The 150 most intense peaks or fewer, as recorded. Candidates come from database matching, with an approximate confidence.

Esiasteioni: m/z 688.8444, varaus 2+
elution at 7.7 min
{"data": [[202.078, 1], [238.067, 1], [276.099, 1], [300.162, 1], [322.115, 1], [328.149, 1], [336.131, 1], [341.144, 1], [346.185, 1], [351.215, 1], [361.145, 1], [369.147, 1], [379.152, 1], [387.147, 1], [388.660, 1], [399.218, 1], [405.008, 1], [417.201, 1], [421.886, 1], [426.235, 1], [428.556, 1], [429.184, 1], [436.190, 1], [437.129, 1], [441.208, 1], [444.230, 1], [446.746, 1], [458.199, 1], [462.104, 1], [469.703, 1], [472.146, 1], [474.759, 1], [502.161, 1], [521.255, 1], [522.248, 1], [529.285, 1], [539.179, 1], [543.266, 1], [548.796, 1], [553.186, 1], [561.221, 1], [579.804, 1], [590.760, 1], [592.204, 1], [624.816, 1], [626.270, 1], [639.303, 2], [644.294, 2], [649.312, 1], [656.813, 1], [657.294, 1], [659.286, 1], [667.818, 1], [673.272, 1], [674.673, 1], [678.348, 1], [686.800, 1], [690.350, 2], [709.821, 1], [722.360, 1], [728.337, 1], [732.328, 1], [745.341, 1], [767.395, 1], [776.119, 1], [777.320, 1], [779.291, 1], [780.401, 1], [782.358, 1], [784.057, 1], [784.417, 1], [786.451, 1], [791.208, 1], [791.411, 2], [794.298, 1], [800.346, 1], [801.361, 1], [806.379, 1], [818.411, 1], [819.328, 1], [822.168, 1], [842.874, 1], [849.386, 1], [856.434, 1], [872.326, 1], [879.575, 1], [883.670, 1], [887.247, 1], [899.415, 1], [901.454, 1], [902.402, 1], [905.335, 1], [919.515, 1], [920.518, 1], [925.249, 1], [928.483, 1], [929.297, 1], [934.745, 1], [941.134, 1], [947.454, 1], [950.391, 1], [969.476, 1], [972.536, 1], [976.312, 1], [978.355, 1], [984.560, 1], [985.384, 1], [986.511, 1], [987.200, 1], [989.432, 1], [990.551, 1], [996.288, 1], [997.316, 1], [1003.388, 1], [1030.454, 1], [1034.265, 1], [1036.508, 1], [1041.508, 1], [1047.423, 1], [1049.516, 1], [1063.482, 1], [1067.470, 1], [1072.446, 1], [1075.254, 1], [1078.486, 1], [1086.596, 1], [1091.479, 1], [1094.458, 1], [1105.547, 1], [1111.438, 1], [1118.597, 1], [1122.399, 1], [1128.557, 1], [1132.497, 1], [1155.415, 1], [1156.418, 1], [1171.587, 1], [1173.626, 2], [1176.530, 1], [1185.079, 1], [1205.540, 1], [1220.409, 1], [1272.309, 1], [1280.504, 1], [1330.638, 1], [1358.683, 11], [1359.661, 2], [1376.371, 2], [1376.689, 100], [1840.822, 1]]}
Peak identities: 336.13 is y2; 369.15 is b3-H2O; 387.15 is b3; 458.20 is b4; 521.26 is y4; 639.30 is b6-H2O; 657.29 is b6; 728.34 is b7; 791.41 is y7; 856.43 is b8; 919.52 is y8; 920.52 is y8 13C; 984.56 is b9; 990.55 is y9; 1118.60 is y10; 1376.69 is precursor
Match: EEQAKAAKKGMW, fairly confident
PTMs: none
Elemental formula: C60H97N17O18S
Mass error: -12.8 ppm
Intensity explained: 62%
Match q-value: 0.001
Organism: Homo sapiens
Neutral mass: 1375.674 Da
Order taken from the database: M11-W12

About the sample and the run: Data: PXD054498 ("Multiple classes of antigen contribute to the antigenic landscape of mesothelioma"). Sample species: Homo sapiens. Recorded for this sample: material: pleural effusion cells; clinical group: epithelioid malignant pleural mesothelioma; extract: HLA class I peptides (W6/32 immunoprecipitation). Note that the peptides were measured with no protease digestion. Mass spectrometer: Bruker Daltonics timsTOF series.